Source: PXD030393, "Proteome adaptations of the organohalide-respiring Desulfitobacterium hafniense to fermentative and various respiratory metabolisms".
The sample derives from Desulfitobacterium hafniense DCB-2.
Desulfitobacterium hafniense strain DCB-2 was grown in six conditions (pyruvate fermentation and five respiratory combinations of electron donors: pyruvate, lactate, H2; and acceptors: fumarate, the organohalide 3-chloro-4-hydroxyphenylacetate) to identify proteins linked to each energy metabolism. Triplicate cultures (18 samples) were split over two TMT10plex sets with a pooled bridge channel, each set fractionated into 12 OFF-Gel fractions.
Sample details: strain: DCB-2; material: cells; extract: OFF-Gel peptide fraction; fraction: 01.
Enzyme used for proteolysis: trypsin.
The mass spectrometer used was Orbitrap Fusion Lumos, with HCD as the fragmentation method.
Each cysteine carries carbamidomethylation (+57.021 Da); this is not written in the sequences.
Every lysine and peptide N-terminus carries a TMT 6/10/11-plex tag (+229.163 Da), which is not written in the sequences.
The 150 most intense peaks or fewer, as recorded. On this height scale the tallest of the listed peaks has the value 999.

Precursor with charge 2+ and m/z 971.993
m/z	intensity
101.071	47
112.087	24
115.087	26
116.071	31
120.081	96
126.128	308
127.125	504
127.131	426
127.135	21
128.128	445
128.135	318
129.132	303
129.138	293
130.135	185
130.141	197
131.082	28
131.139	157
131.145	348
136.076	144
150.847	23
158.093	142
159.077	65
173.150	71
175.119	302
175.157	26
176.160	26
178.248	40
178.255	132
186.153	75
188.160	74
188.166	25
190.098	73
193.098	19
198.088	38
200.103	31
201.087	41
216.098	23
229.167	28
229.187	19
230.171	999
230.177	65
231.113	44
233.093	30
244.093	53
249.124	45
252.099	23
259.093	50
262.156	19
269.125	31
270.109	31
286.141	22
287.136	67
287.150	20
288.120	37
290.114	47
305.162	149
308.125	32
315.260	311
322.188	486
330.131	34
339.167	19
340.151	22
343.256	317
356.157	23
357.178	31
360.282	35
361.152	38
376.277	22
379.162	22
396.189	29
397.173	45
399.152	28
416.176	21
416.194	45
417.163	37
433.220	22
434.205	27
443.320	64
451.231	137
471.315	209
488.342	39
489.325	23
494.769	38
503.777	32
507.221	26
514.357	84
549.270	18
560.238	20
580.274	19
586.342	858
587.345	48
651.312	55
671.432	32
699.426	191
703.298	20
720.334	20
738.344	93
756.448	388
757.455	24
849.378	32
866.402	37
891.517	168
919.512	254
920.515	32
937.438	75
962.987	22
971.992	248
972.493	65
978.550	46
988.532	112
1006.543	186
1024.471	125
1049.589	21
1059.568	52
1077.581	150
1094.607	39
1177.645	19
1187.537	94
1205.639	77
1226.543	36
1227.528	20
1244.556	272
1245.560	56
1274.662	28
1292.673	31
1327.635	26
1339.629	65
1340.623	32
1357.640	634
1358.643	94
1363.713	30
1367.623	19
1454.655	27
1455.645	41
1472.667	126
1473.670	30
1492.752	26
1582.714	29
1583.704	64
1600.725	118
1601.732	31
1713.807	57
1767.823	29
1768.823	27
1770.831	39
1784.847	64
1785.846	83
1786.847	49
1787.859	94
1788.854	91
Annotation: 101.071: immonium Q, 112.087: immonium R-NH3, 120.081: immonium F, 126.128: reporter, 127.125: reporter, 127.131: reporter, 127.135: reporter, 128.128: reporter, 128.135: reporter, 129.132: reporter, 129.138: reporter, 130.135: reporter, 130.141: reporter, 131.082: int. SA-CO, 131.139: reporter, 131.145: reporter, 136.076: immonium Y, 158.093: y1-NH3+, 159.077: int. SA, 175.119: y1+, 198.088: int. QS-H2O, 200.103: int. AQ, 201.087: int. AE, 216.098: int. QS, 230.171: intact tag, 244.093: int. QD, 259.093: int. EE, 269.125: int. SAQ-H2O, 270.109: int. SAE-H2O, 286.141: int. DLG, 287.136: int. SAQ, 288.120: int. SAE, 290.114: int. GYS-H2O, 305.162: y2-NH3+, 308.125: int. GYS, 315.260: a1+, 322.188: y2+, 330.131: int. AEE, 343.256: b1+, 357.178: int. QDL, 379.162: int. GYSA, 416.176: int. QSAE, 417.163: int. SAEE, 433.220: y3-H2O+, 434.205: y3-NH3+, 443.320: a2+, 451.231: y3+, 471.315: b2+, 580.274: y4+, 586.342: b3+, 587.345: b3+ isotope, 651.312: y5+, 671.432: a4+, 699.426: b4+, 720.334: y6-H2O+, 738.344: y6+, 756.448: b5+, 757.455: b5+ isotope, 849.378: y7-NH3+, 866.402: y7+, 891.517: a6+, 919.512: b6+, 920.515: b6+ isotope, 937.438: y8+, 962.987: precursor-H2O++, 971.992: precursor++, 972.493: precursor++ isotope, 978.550: a7+, 988.532: b7-H2O+, 1006.543: b7+, 1024.471: y9+, 1049.589: a8+, 1059.568: b8-H2O+, 1077.581: b8+, 1177.645: a9+, 1187.537: y10+, 1205.639: b9+, 1226.543: y11-H2O+, 1227.528: y11-NH3+, 1244.556: y11+, 1245.560: y11+ isotope, 1274.662: b10-H2O+, 1292.673: b10+, 1339.629: y12-H2O+, 1340.623: y12-H2O+ isotope, 1357.640: y12+, 1358.643: y12+ isotope, 1363.713: b11+, 1454.655: y13-H2O+, 1455.645: y13-NH3+, 1472.667: y13+, 1473.670: y13+ isotope, 1492.752: b12+, 1582.714: y14-H2O+, 1583.704: y14-NH3+, 1600.725: y14+, 1601.732: y14+ isotope
Top hit: LQDLGYSAQSAEEFR
Reliability: 99%
Elemental formula: C82[13C]4H132N21[15N]O29
Intensity explained: 86%